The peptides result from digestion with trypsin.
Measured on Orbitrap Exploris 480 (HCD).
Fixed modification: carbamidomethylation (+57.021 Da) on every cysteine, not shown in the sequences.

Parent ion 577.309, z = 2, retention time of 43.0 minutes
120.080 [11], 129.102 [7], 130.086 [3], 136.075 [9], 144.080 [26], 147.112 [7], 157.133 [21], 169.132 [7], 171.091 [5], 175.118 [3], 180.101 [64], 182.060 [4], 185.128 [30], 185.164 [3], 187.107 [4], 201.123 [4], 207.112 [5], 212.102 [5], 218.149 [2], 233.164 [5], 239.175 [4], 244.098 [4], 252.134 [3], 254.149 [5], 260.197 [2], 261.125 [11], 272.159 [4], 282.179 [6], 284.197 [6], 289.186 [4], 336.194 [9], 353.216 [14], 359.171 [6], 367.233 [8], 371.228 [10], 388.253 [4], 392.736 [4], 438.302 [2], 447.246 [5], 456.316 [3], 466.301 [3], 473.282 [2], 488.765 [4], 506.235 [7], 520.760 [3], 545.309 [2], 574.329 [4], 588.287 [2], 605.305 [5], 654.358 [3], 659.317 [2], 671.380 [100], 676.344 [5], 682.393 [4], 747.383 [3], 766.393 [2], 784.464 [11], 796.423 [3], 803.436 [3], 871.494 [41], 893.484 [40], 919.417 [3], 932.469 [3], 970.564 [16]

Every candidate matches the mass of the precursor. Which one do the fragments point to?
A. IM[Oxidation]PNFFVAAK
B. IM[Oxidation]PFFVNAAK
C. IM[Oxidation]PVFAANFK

IM[Oxidation]PNFFVAAK, choice A. For the b and y ions, the match counts are 10 for A, 8 for B and 6 for C.

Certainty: 0.99
Peak labels: immonium F (120.08); y1-H2O (129.10); y1-NH3 (130.09); y1 (147.11); y2-NH3 (201.12); y2 (218.15); b2 (261.13); y3-NH3 (272.16); y3 (289.19); y4-NH3 (371.23); y4 (388.25); y8++ (447.25); y9-CH4SO++ (488.77); y9++ (520.76); precursor-CH4SO++ (545.31); y6 (682.39); y7 (796.42); y8 (893.48)